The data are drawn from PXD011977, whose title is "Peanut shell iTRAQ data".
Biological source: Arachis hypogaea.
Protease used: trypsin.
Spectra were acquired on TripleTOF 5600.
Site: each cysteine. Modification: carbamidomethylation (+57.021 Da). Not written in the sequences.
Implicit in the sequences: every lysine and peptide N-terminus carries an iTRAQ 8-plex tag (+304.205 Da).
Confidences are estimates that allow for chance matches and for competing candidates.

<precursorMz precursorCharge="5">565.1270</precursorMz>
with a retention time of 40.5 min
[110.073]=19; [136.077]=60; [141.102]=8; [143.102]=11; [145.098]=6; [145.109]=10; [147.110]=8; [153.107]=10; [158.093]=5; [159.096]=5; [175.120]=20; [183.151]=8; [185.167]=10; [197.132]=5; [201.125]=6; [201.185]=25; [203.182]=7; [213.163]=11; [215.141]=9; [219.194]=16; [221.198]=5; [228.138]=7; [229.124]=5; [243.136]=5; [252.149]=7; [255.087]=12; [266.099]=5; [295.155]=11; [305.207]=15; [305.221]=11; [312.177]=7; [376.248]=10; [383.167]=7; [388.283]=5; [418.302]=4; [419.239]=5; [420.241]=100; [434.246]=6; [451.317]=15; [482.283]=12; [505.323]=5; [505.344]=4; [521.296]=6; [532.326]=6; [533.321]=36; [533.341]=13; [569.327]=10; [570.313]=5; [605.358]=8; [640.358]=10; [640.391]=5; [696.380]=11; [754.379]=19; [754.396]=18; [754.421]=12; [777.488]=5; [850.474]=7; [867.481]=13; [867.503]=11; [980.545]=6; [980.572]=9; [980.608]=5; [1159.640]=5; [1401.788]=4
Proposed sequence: DIYTGDKVEIVILNASGIHR (secure, 99%)
Mods: only the fixed ones; Chemical formula: C112[13C]14H209N33[15N]2O37; Monoisotopic mass: 2820.5959 Da; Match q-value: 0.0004; Organism: Arachis hypogaea; Neutral mass: 2820.599 Da; Residues whose order the peaks leave open: T4-K7, V8-V11, A15-S16, G17-I18
Fragment assignments:
m/z 110.07: immonium H
m/z 136.08: immonium Y
m/z 158.09: y1-NH3
m/z 175.12: y1
m/z 215.14: internal-EI-CO
m/z 243.14: internal-EI
m/z 295.16: y2-NH3
m/z 312.18: y2
m/z 420.24: b1
m/z 434.25: y8^2+
m/z 482.28: y4
m/z 505.32: a2
m/z 533.32: b2
m/z 605.36: internal-GDK
m/z 640.36: y6
m/z 696.38: b3
m/z 754.40: y7
m/z 867.48: y8
m/z 980.57: y9
m/z 1401.79: b7